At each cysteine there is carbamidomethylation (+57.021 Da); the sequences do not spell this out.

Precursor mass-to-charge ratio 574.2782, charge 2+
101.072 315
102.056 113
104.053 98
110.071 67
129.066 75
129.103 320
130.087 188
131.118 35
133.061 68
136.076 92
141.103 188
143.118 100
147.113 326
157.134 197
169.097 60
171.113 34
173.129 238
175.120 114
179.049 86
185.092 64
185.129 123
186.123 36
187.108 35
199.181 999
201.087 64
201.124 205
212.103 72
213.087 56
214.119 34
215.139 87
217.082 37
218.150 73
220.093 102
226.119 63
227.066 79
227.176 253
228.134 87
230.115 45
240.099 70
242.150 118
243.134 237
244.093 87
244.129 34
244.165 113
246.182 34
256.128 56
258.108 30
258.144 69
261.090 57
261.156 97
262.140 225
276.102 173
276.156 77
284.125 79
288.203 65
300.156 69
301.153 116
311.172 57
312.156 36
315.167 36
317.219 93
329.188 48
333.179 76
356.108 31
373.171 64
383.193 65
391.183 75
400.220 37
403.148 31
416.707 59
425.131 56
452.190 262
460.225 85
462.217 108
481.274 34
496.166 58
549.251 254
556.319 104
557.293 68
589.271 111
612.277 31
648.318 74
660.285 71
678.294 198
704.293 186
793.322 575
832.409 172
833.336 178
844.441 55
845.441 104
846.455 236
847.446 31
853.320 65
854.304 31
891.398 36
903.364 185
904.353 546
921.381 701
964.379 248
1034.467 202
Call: LLQDESAEDK
Estimated confidence: 0.99
Molecular formula: C47H78N12O21
Explained intensity: 50%
Backbone bonds with an ion: 9 of 9
From protein: CAP-Gly domain-containing linker protein 1 (CLIP1, O42184)
Residues: 1306-1315
Organism: Gallus gallus
Order not shown by the fragments: none
Peaks accounted for: 101.07 -> imm. Q | 102.06 -> imm. E | 129.10 -> y1-18 | 130.09 -> y1-17 | 147.11 -> y1 | 199.18 -> a2 | 201.09 -> internal-AE | 217.08 -> internal-ES | 227.18 -> b2 | 242.15 -> internal-LQ | 244.09 -> internal-QD | 244.13 -> y2-18 | 262.14 -> y2 | 373.17 -> y3-18 | 391.18 -> y3 | 403.15 -> internal-DESA | 452.19 -> y8-18^2 | 462.22 -> y4 | 549.25 -> y5 | 660.29 -> y6-18 | 678.29 -> y6 | 793.32 -> y7 | 903.36 -> y8-18 | 904.35 -> y8-17 | 921.38 -> y8 | 1034.47 -> y9

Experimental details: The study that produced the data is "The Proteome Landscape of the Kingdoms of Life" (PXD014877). The sample: organism: Gallus gallus; fraction: high-pH fraction 7. Digestion enzyme: trypsin. MS2 spectra: HCD, acquired on Q Exactive.